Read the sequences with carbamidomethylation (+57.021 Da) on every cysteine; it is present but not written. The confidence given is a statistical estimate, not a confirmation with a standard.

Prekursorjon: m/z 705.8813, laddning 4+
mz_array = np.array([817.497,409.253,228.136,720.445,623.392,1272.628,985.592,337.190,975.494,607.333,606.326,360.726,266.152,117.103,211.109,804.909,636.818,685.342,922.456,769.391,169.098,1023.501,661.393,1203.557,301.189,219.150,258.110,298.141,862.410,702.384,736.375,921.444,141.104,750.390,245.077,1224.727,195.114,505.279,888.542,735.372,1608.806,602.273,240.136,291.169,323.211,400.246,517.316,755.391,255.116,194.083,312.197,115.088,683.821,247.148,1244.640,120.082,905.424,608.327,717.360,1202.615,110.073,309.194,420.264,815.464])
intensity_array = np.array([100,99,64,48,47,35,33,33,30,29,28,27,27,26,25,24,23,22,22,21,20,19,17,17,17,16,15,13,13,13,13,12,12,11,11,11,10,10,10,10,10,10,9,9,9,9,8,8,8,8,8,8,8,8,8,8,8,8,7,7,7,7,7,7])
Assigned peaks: 301.189 -> y3 +PGK; 623.392 -> y6 +PPK; 312.197 -> y6²⁺; 720.445 -> y7 +P; 360.726 -> y7²⁺; 817.497 -> y8 +P; 409.253 -> y8²⁺; 888.542 -> y9 +A; 985.592 -> y10 +P; 1224.727 -> y13 +PAA; 661.393 -> y14²⁺ +P; 228.136 -> b2 +VQ; 1202.615 -> b11; 750.390 -> b14²⁺ +PEA; 211.109 -> b2-NH3; 141.104 -> internal AP-CO; 169.098 -> internal AP; 195.114 -> internal PP; 240.136 -> internal PAA; 266.152 -> internal APP; 298.141 -> internal PEA; 323.211 -> internal PPK; 337.190 -> internal APPA; 420.264 -> internal PPPK; 505.279 -> internal PPAAPA; 517.316 -> internal PPPPK; 110.073 -> Imm-H
Assignment: VQPGENS(fo)VLHLPEAPPAAPAPPPPKPGK (confidence 35%)
Neutral mass: 2819.496 Da

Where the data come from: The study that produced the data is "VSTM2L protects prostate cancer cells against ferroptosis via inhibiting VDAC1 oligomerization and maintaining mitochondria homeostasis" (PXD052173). Organism of origin: Homo sapiens. Anti-Flag immunoprecipitation with protein A/G agarose from LNCaP lysates, SDS-PAGE, Coomassie staining, excision of differential bands, in-gel digestion; LC-MS/MS on Q Exactive HF. Digestion of the proteins employed trypsin. Note that the data were acquired on Q Exactive HF with HCD fragmentation.